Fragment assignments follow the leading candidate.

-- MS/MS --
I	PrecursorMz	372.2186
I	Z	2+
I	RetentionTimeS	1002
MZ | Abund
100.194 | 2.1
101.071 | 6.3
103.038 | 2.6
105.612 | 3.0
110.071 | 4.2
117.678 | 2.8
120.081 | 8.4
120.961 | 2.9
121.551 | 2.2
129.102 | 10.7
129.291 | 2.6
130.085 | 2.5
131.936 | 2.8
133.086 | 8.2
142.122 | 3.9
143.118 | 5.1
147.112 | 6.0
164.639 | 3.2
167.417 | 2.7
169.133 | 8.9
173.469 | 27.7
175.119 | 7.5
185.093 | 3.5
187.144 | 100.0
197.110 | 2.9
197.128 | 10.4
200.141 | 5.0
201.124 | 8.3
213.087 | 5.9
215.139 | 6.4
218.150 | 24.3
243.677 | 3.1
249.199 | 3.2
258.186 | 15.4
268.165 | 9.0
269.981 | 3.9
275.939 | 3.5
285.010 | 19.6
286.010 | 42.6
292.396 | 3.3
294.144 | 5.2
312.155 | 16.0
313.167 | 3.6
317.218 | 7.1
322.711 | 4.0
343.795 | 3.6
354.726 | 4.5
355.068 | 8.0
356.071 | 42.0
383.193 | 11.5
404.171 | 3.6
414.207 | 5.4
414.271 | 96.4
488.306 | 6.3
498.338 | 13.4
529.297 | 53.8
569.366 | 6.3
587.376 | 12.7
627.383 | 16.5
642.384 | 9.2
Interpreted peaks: 147.112 y1+ +K; 218.150 y2+ +A; 317.218 y3+ +V; 414.271 y4+ +P; 529.297 y5+ +D; 642.384 y6+ +I; 215.139 b2+ +TI; 129.102 y1-H2O+; 130.085 y1-NH3+; 200.141 y2-H2O+; 201.124 y2-NH3+; 197.128 b2-H2O+; 312.155 b3-H2O+; 187.144 a2+; 185.093 int DP-CO; 213.087 int DP; 268.165 int PVA; 383.193 int DPVA
Hits:
1. TIDPVAK (0.99)
Modified residues: none
Molecular formula: C33H58N8O11
Monoisotopic mass: 742.4225 Da
Intensity explained: 53%
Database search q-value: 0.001

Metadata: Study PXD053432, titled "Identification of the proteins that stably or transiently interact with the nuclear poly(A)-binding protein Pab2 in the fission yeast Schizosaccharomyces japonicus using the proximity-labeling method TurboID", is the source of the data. organism=Schizosaccharomyces japonicus. Recorded for this sample: material: vegetative cells; genotype: Pab2-TurboID fusion; treatment: bait: Pab2-TurboID proximity labeling; extract: streptavidin enrichment of biotinylated proteins. Digestion: trypsin. The peptide ions were fragmented by HCD; the mass spectrometer was Orbitrap Fusion.